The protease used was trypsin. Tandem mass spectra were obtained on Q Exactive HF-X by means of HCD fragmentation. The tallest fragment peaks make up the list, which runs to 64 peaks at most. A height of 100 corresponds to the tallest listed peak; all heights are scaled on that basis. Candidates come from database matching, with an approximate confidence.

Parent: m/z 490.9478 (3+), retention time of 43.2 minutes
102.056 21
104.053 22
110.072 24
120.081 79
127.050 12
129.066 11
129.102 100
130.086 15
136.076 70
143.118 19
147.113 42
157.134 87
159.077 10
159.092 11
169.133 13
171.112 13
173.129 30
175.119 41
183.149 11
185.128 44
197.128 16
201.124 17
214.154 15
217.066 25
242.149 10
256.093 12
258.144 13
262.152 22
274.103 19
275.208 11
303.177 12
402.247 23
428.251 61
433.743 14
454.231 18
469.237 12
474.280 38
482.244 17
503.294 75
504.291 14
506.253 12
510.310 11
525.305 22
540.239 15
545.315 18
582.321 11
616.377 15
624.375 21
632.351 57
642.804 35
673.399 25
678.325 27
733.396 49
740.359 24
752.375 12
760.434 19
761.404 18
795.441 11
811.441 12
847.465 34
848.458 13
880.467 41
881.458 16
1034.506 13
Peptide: KEAVPVSSGITVQR, 0.99
Modified residues: none; Molecular formula: C63H111N19O21; Mass error: +0.9 ppm; Explained intensity: 23%; Bonds covered: 11 of 13; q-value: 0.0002; Measured neutral mass: 1469.822 Da
Explained peaks:
- y1, 175.119
- y2, 303.177
- y3, 402.247
- y4, 503.294
- y5, 616.377
- y6, 673.399
- y7, 760.434
- y8, 847.465
- b2, 258.144
- b4, 428.251
- b5, 525.305
- b6, 624.375
- E immonium, 102.056